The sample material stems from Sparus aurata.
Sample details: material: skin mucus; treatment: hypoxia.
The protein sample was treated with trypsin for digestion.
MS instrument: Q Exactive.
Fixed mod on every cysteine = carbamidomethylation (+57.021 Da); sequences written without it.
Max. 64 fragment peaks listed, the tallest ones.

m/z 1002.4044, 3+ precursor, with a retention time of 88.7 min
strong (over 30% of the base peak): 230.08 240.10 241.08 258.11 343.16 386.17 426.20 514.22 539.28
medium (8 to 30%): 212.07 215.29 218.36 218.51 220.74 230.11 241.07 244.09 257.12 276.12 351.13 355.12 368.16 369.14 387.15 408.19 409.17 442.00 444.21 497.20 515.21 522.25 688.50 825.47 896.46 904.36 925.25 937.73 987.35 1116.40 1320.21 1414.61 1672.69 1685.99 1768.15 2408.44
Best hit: DNLTLWTSDHACEEGEGGEGGEEQQEQ (probable)
Modified residues: only the fixed ones; Chemical formula: C120H177N35O54S; Monoisotopic mass: 3004.1901 Da; Protein match: 14-3-3 domain-containing protein (ywhaq, A0A671YNB7); Organism: Sparus aurata; Neutral mass: 3004.191 Da; Order taken from the database: D1-N2, L5-C12, G15-E19, G20-Q25, E26-Q27
Ion assignments:
  230.08 b2+
  258.11 y2-H2O+
  426.20 b4-H2O+
  386.17 y3-H2O+
  539.28 b5-H2O+
  343.16 b3+
  514.22 y4-H2O+
  444.21 b4+
  257.12 int(QQ)
  1414.61 b12+
  244.09 int(GEG)
  515.21 y4-NH3+
  1672.69 b14+
  276.12 y2+
  904.36 y8+
  387.15 y3-NH3+
  212.07 b2-H2O+